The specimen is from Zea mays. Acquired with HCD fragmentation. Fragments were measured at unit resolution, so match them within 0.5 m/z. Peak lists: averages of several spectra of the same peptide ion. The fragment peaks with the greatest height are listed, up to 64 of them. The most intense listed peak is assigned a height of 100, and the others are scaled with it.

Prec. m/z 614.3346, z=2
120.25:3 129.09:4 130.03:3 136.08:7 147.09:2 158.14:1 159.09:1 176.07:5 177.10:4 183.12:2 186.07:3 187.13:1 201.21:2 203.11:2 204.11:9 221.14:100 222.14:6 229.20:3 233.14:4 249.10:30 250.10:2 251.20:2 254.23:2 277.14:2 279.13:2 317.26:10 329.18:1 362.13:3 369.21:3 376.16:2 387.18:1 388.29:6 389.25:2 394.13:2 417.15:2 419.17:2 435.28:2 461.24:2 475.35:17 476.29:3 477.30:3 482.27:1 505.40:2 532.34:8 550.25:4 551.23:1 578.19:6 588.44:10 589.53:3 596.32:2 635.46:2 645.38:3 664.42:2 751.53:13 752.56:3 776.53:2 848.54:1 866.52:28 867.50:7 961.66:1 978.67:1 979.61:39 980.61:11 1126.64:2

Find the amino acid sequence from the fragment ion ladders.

For the precursor at m/z 614.3346 in charge state 2+, the neutral mass is 1226.655 Da.

Reading the y ions from the C-terminus, with water plus a proton (19.018) as the start:
y1 147.09: +128.07 = K/Q
y2 204.11: +57.02 = G
y3 317.26: +113.15 = L/I
y4 388.29: +71.03 = A
y5 475.35: +87.06 = S
y6 588.44: +113.09 = L/I
y7 751.53: +163.09 = Y
y8 866.52: +114.99 = D
y9 979.61: +113.09 = L/I
MH+ minus the last y ion: 248.05 = maybe F + T, or M(+15.99) + T; order not shown

From a start of one proton (1.007), the b ions read from the N-terminal end:
b2 249.10: +248.09 = maybe F + T, or M(+15.99) + T; order not shown
b3 362.13: +113.03 = L/I
b4 477.30: +115.17 = D

Together the steps give {248.09}LDYLSALG(K/Q), with each open stretch written as its mass. L stands for leucine or isoleucine, which have the same mass.

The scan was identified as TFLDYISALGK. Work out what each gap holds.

- TF: calculated 248.116, observed 248.09
The peptide's calculated mass is 1226.655 Da.

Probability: 0.99
Ion assignments: 147.09: y1+ | 204.11: y2+ | 317.26: y3+ | 388.29: y4+ | 475.35: y5+ | 588.44: y6+ | 751.53: y7+ | 866.52: y8+ | 979.61: y9+ | 249.10: b2+ | 362.13: b3+ | 477.30: b4+ | 129.09: y1-H2O+ | 186.07: y2-H2O+ | 229.20: y5-H2O++ | 221.14: a2+ | 120.25: F immonium | 136.08: Y immonium | 389.25: y4+ M+1 | 476.29: y5+ M+1 | 589.53: y6+ M+1 | 752.56: y7+ M+1 | 867.50: y8+ M+1 | 980.61: y9+ M+1